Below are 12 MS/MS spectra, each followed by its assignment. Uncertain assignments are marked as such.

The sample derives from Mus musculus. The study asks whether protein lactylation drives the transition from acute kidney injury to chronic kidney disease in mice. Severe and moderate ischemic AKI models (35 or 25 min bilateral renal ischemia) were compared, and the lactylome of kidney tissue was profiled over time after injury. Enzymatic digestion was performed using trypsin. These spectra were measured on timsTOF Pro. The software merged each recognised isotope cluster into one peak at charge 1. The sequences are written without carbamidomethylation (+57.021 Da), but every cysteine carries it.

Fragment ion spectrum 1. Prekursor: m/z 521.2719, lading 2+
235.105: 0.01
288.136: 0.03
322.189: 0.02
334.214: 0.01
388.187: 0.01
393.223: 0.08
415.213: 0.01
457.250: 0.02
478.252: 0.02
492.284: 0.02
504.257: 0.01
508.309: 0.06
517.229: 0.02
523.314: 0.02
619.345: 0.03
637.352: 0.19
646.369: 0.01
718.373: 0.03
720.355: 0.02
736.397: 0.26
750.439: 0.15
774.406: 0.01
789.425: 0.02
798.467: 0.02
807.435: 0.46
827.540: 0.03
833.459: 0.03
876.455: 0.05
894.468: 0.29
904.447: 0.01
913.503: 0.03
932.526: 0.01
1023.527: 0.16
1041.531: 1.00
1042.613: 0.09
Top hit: FSAK[hydroxyisobutyryl]EAFR
Conf.: probable, 90%
Alternatives: none found
Share of listed intensity explained: 69% | Bond coverage: 5 of 7 | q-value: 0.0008 | Neutral mass: 1040.529 Da | Residues the ladder does not order: K4-E5, F7-R8
Marked peaks: 235.105 [b2] | 288.136 [b3-H2O] | 322.189 [y2] | 393.223 [y3] | 504.257 [y4-H2O] | 720.355 [b6] | 736.397 [y5] | 789.425 [y6-H2O] | 807.435 [y6] | 876.455 [y7-H2O] | 894.468 [y7] | 1041.531 [precursor]

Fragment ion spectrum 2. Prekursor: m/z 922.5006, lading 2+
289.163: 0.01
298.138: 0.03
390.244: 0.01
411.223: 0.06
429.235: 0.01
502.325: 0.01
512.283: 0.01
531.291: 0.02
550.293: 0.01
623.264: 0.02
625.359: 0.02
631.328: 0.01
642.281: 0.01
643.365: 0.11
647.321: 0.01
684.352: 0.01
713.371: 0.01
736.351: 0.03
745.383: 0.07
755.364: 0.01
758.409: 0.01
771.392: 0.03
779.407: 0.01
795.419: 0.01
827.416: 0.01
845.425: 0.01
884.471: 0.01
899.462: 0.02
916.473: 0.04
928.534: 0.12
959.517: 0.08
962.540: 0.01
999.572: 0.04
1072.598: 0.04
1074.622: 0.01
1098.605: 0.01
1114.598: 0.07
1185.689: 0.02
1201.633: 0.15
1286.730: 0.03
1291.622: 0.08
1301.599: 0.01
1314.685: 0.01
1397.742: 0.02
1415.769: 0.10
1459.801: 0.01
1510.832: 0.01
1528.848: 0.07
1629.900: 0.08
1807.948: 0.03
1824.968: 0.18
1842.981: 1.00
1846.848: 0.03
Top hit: DVTIK[hydroxyisobutyryl]SDAPDTLLLEK
Conf.: probable, 90%
Alternatives: none found
Share of listed intensity explained: 33% | Bond coverage: 8 of 15 | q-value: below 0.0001 | Neutral mass: 1842.987 Da | Residues the ladder does not order: D1-V2, P9-L12, L13-K16
Marked peaks: 298.138 [b3-H2O] | 411.223 [b4-H2O] | 429.235 [b4] | 502.325 [y4] | 625.359 [b5-H2O] | 643.365 [b5] | 713.371 [b6-NH3] | 827.416 [b7-H2O] | 845.425 [b7] | 916.473 [b8] | 928.534 [y8] | 999.572 [y9] | 1114.598 [y10] | 1201.633 [y11] | 1397.742 [y12-H2O] | 1415.769 [y12] | 1510.832 [y13-H2O] | 1528.848 [y13] | 1629.900 [y14]

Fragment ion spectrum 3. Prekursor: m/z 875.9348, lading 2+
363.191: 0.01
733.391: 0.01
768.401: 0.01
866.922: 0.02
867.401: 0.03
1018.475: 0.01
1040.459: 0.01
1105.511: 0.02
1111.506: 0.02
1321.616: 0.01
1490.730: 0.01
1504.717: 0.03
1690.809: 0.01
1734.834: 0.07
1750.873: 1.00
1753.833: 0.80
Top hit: VFLATNSDYK[hydroxyisobutyryl]YTDK
Conf.: unlikely, 35%
Alternatives: none of these (likely, 65%)
Neutral mass: 1749.855 Da
Marked peaks: 363.191 [y3] | 733.391 [b7] | 866.922 [precursor-H2O^2+] | 1018.475 [y7] | 1105.511 [y8] | 1504.717 [y12]

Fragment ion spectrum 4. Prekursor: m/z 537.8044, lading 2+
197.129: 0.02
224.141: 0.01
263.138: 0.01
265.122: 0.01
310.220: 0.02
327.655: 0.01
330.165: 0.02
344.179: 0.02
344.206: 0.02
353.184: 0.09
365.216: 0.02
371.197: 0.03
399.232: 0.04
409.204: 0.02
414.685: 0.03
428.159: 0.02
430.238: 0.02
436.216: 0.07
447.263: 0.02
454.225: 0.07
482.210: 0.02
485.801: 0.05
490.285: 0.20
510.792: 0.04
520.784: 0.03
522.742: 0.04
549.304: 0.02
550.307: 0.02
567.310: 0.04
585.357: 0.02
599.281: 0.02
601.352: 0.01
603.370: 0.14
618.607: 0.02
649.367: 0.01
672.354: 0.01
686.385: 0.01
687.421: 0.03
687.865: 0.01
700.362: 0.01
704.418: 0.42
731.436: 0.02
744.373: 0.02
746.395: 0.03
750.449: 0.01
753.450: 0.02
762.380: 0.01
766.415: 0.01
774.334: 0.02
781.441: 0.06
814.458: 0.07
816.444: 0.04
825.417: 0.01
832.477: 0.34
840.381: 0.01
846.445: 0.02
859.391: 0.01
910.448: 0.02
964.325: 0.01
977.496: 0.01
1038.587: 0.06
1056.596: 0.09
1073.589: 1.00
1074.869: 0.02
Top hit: ELQTLK[hydroxyisobutyryl]EK
Conf.: likely, 65%
Alternatives: ELQTLKEK[hydroxyisobutyryl] (unlikely, 25%)
Neutral mass: 1073.594 Da
Marked peaks (top candidate): 344.179 [internal K[hydroxyisobutyryl]E] | 353.184 [b3-H2O] | 454.225 [b4-H2O] | 490.285 [y3] | 567.310 [b5-H2O] | 585.357 [y4-H2O] | 603.370 [y4] | 704.418 [y5] | 781.441 [b6-H2O] | 814.458 [y6-H2O] | 832.477 [y6]

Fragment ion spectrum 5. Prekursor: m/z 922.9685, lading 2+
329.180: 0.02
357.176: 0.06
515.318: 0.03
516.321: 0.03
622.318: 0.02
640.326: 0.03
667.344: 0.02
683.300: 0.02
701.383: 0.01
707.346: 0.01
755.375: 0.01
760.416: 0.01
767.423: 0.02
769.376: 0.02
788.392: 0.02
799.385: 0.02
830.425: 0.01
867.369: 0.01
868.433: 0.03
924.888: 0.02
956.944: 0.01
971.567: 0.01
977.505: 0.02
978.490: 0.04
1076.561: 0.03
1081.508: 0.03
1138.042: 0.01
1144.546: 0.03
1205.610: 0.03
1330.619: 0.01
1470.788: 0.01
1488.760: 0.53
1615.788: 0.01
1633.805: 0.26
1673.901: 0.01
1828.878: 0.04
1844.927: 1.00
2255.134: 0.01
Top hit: GDAIPSVEVFEGEPGK[hydroxyisobutyryl]K
Conf.: possible, 40%
Alternatives: none of these (possible, 60%)
Neutral mass: 1843.922 Da
Marked peaks: 329.180 [a4] | 357.176 [b4] | 515.318 [y4] | 622.318 [b7-H2O] | 640.326 [b7] | 701.383 [y6] | 769.376 [b8] | 830.425 [y7] | 868.433 [b9] | 977.505 [y8] | 1076.561 [y9] | 1144.546 [b11] | 1205.610 [y10] | 1330.619 [b13] | 1488.760 [y13] | 1844.927 [precursor]

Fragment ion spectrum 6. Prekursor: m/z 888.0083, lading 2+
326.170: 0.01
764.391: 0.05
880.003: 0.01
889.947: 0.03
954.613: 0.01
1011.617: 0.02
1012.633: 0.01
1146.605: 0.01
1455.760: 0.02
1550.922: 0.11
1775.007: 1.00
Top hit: SHPEVK[hydroxyisobutyryl]GPGIGLLGISK
Conf.: possible, 40%
Alternatives: none of these (possible, 60%)
Neutral mass: 1774.002 Da
Marked peaks: 764.391 [b6] | 954.613 [y10] | 1011.617 [y11] | 1550.922 [y15] | 1775.007 [precursor]

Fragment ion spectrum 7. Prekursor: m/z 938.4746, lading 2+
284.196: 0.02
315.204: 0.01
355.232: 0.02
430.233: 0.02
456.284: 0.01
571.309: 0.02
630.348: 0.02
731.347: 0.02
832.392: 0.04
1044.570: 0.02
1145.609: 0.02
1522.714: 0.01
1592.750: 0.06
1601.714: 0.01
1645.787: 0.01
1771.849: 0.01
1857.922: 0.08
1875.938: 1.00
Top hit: VIAATDCTAK[hydroxyisobutyryl]EVTDPAK
Conf.: probable, 90%
Alternatives: none found
Share of listed intensity explained: 92% | Bond coverage: 9 of 16 | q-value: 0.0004 | Neutral mass: 1874.935 Da | Residues the ladder does not order: V1-A3, A9-E11, V12-T13, P15-K17
Marked peaks: 284.196 [b3] | 315.204 [y3] | 355.232 [b4] | 430.233 [y4] | 456.284 [b5] | 571.309 [b6] | 630.348 [y6] | 731.347 [b7] | 832.392 [b8] | 1044.570 [y9] | 1145.609 [y10] | 1592.750 [y14] | 1645.787 [y15-H2O] | 1875.938 [precursor]

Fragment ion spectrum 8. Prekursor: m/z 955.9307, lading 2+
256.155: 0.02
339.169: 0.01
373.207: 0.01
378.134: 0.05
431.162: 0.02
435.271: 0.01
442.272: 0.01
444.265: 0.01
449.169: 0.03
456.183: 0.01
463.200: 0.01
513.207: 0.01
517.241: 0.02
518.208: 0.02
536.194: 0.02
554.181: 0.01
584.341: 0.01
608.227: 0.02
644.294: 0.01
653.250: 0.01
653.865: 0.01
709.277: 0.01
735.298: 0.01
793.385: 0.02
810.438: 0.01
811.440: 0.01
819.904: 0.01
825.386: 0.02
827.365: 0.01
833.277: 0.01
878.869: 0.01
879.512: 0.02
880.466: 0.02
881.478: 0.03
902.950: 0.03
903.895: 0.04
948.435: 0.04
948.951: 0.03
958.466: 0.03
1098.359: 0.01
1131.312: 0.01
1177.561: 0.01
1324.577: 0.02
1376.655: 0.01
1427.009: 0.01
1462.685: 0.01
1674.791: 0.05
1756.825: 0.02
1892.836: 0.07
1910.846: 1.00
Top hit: M[Oxidation]ETASATCYACK[hydroxyisobutyryl]LFR
Conf.: possible, 40%
Alternatives: none of these (possible, 60%)
Neutral mass: 1909.847 Da
Marked peaks: 378.134 [b3] | 431.162 [b4-H2O] | 435.271 [y3] | 449.169 [b4] | 536.194 [b5] | 644.294 [y9-NH3^2+] | 880.466 [y6] | 1462.685 [y11] | 1910.846 [precursor]

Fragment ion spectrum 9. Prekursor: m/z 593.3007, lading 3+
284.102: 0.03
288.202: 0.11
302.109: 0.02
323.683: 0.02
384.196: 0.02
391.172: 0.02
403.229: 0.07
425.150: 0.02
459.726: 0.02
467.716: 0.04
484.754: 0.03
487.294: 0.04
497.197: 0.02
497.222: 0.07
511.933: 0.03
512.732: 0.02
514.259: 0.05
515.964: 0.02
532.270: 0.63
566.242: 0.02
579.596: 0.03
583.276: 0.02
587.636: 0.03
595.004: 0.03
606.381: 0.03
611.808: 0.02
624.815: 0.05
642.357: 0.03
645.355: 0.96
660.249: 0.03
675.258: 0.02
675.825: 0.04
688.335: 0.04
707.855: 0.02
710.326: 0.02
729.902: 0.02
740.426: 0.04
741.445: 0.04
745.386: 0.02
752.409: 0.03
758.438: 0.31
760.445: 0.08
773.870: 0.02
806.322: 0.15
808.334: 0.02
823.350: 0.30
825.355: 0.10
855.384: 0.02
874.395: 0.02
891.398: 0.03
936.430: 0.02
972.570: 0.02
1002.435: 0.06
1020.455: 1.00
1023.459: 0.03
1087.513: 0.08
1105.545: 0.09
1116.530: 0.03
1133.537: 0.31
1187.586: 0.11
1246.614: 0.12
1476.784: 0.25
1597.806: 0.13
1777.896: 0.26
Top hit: DWGHYFK[hydroxyisobutyryl]IIEDLR
Conf.: probable, 90%
Alternatives: none found
Share of listed intensity explained: 67% | Bond coverage: 7 of 12 | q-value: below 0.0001 | Neutral mass: 1776.880 Da | Residues the ladder does not order: D1-W2, G3-F6, L12-R13
Marked peaks: 284.102 [b2-H2O] | 288.202 [y2] | 302.109 [b2] | 403.229 [y3] | 514.259 [y4-H2O] | 532.270 [y4] | 645.355 [y5] | 688.335 [b10^2+] | 740.426 [y6-H2O] | 758.438 [y6] | 806.322 [b6] | 972.570 [y7] | 1002.435 [b7-H2O] | 1020.455 [b7] | 1105.545 [a8] | 1133.537 [b8] | 1246.614 [b9] | 1476.784 [y11]

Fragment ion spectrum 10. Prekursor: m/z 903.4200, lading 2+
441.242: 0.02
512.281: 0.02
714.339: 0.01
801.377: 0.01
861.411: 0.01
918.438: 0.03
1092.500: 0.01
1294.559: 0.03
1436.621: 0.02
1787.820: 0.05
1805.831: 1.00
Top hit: ALGQAASDSSGPEDMK[hydroxyisobutyryl]R
Conf.: unlikely, 35%
Alternatives: none of these (likely, 65%)
Neutral mass: 1804.825 Da
Marked peaks: 441.242 [b5] | 512.281 [b6] | 714.339 [b8] | 801.377 [b9] | 861.411 [y6] | 918.438 [y7] | 1092.500 [y9] | 1294.559 [y11] | 1436.621 [y13] | 1805.831 [precursor]

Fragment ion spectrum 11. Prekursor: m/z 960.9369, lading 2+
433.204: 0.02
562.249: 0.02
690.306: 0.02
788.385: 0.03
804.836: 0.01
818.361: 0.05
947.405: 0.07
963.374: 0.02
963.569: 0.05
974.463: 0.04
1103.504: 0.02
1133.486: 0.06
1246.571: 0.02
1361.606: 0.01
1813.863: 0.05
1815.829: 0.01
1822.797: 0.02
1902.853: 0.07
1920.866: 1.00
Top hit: VK[hydroxyisobutyryl]DMDLWEQQEEER
Conf.: likely, 80%
Alternatives: none of these (unlikely, 20%)
Neutral mass: 1919.859 Da
Marked peaks: 433.204 [y3] | 562.249 [y4] | 690.306 [y5] | 788.385 [b6] | 818.361 [y6] | 947.405 [y7] | 974.463 [b7] | 1103.504 [b8] | 1133.486 [y8] | 1246.571 [y9] | 1361.606 [y10] | 1920.866 [precursor]

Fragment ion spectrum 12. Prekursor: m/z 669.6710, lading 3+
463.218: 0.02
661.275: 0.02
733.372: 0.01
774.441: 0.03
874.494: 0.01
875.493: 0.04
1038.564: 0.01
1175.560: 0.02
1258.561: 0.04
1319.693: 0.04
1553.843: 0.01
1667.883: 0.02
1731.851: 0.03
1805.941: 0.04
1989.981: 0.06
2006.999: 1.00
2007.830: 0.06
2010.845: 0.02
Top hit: SDHNWK[hydroxyisobutyryl]IAHVTLNEEK
Conf.: possible, 40%
Alternatives: none of these (possible, 60%)
Neutral mass: 2005.991 Da
Marked peaks: 733.372 [y6] | 1175.560 [b9] | 1553.843 [y12] | 1667.883 [y13] | 1731.851 [b14] | 2006.999 [precursor]